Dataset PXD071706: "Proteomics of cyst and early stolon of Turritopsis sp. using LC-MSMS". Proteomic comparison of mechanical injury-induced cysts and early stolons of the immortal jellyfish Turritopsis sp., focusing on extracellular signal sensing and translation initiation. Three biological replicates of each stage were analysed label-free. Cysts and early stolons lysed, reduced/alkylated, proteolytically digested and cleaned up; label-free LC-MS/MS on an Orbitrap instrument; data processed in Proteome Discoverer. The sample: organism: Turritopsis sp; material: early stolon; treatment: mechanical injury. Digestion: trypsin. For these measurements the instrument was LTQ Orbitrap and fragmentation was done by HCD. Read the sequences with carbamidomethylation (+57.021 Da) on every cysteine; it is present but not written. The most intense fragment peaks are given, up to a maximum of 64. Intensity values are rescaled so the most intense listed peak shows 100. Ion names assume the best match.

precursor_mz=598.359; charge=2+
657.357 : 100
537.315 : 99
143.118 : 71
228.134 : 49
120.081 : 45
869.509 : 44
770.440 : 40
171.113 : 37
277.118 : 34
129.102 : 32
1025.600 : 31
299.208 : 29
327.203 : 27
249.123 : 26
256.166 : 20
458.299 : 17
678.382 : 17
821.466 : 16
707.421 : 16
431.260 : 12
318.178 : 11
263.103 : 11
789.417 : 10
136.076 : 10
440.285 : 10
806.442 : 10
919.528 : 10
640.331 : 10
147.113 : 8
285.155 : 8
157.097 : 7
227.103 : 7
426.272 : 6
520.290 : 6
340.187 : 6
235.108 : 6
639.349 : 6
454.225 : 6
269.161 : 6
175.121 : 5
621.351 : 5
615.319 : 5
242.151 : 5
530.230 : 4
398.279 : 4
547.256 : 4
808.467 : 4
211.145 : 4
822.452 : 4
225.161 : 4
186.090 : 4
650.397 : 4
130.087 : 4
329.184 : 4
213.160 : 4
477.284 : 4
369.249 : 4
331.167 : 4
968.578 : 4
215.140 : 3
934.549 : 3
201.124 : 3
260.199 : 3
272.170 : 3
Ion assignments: 147.113 = y1; 318.178 = y3; 431.260 = y4; 657.357 = y6; 329.184 = y6^2+; 770.440 = y7; 869.509 = y8; 968.578 = y9; 1025.600 = y10; 171.113 = b2; 228.134 = b3; 327.203 = b4; 426.272 = b5; 129.102 = y1-18; 130.087 = y1-17; 639.349 = y6-18; 640.331 = y6-17; 143.118 = a2; 299.208 = a4; 398.279 = a5; 157.097 = internal VG; 211.145 = internal LP; 213.160 = internal VL; 227.103 = internal PE; 256.166 = internal VGV; 285.155 = internal LNG; 340.187 = internal LPE; 369.249 = internal GVVL
Peptide: AVGVVLPELNGK, 0.99
Molecular formula: C54H94N14O16
Theoretical neutral mass: 1194.6972 Da
Matched intensity: 58%
Bond coverage: 8 of 11
Neutral mass: 1194.703 Da
Looks chimeric with: FDLNGIPPAPR [z=2] - 175.121 = y1; 263.103 = b2; 272.170 = y2; 537.315 = y5; 650.397 = y6; 707.421 = y7; 821.466 = y8; 934.549 = y9